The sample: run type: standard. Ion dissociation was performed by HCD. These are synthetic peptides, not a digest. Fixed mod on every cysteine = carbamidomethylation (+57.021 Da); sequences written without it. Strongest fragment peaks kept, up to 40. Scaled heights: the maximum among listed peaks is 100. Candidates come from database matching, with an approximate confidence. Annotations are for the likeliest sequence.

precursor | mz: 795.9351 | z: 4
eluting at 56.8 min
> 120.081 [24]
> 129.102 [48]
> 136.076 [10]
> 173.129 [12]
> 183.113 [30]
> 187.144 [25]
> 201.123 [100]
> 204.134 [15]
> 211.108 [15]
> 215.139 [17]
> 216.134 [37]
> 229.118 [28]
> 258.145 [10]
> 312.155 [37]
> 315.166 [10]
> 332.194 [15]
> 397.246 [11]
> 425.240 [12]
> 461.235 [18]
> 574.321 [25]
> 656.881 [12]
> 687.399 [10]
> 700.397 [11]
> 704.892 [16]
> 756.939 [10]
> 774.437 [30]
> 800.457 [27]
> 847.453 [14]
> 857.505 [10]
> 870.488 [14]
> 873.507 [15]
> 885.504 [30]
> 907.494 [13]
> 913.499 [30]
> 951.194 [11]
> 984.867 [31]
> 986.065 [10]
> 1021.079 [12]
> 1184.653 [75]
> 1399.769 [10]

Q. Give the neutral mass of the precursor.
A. Computed: 3179.711 Da. Method: (m/z − 1.00728) × 4.

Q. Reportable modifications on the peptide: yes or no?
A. No, there is none to report.

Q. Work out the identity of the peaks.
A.
204.134 → y2
332.194 → y3
461.235 → y4
574.321 → y5
687.399 → y6
774.437 → y7
873.507 → y8
1184.653 → y11
656.881 → y12²⁺
1399.769 → y13
700.397 → y13²⁺
756.939 → y14²⁺
800.457 → y15²⁺
885.504 → y17²⁺
1021.079 → y20²⁺
870.488 → y25³⁺
913.499 → y26³⁺
951.194 → y27³⁺
984.867 → y28³⁺
229.118 → b2
907.494 → b26³⁺
129.102 → y1-H2O
315.166 → y3-NH3
211.108 → b2-H2O
312.155 → b3-H2O
425.240 → b4-H2O
201.123 → a2
187.144 → TL-CO internal
215.139 → TL internal
216.134 → SK internal
258.145 → SLG internal
120.081 → Imm-F

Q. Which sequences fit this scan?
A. EVTLENFGHLASLGLSISKPDVVSLLEQGK [confident, 99%]